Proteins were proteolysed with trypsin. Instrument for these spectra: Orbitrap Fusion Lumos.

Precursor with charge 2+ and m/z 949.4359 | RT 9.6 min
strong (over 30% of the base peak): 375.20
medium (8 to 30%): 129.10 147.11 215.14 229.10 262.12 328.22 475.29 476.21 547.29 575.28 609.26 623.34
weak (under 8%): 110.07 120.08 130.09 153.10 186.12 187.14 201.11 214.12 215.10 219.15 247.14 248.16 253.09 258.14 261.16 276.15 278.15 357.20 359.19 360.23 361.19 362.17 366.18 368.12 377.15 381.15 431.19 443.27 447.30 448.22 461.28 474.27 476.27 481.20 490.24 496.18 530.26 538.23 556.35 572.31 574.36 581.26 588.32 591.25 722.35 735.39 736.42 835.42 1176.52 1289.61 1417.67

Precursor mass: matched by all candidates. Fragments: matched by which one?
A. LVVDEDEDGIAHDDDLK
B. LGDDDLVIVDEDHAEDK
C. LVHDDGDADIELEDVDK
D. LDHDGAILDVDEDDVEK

D, peptide LDHDGAILDVDEDDVEK. Matched b and y fragment ions: 2 for A, 1 for B, 1 for C and 11 for D.

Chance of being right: 0.99
Fragment matches: H immonium at 110.07, y1-H2O at 129.10, y1-NH3 at 130.09, y1 at 147.11, y2-H2O at 258.14, y2 at 276.15, b3 at 366.18, b4 at 481.20, b5 at 538.23, a6 at 581.26, b6-H2O at 591.25, b6 at 609.26, b7 at 722.35, b8 at 835.42, y10 at 1176.52, y11 at 1289.61, y13 at 1417.67